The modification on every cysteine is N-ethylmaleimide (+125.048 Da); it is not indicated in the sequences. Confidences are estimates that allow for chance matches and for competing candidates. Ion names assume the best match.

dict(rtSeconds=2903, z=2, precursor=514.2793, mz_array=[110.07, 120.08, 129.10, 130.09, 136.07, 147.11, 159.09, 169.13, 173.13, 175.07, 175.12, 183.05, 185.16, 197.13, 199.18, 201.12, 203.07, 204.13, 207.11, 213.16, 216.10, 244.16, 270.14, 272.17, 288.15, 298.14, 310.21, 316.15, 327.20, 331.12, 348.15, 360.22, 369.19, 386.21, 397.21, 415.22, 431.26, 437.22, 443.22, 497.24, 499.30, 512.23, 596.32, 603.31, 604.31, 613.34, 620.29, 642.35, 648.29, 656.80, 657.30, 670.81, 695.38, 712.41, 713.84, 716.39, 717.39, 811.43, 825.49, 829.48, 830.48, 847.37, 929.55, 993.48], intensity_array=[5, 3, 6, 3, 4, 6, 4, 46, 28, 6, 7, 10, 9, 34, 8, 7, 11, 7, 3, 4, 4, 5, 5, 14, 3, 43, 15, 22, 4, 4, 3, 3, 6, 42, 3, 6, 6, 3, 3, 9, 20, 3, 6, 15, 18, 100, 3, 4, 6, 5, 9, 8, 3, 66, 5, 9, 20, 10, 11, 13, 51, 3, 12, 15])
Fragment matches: 613.34 y5; 712.41 y6; 298.14 b3-18; 386.21 y3; 173.13 int(SL-28); 316.15 b3; 499.30 y4; 825.49 y7; 203.07 b2; 185.16 int(LV-28); 175.12 y1; 201.12 int(SL); 415.22 b4; 369.19 y3-17; 175.07 a2; 596.32 y5-17; 642.35 b6; 213.16 int(LV); 327.20 int(LVN); 288.15 a3; 512.23 b5-17; 397.21 b4-18; 695.38 y6-17
Proposed peptide: DSLVNLPNR
Reliability: very high, 99%
Other candidates: none
Elemental formula: C43H74N14O15; Theoretical neutral mass: 1026.5458 Da; Mass error: -1.7 ppm; Bond coverage: 6 of 8; Observed mass: 1026.544 Da; Specificity: one end was not made by the enzyme

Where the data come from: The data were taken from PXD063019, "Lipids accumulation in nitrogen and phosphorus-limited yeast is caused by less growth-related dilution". The study's record names Yarrowia lipolytica and Rhodotorula toruloides. The sample: strain: IFO0880; material: cells; method: label-free data-dependent acquisition, Orbitrap Fusion Lumos. The protease used was trypsin. Fragmentation: HCD.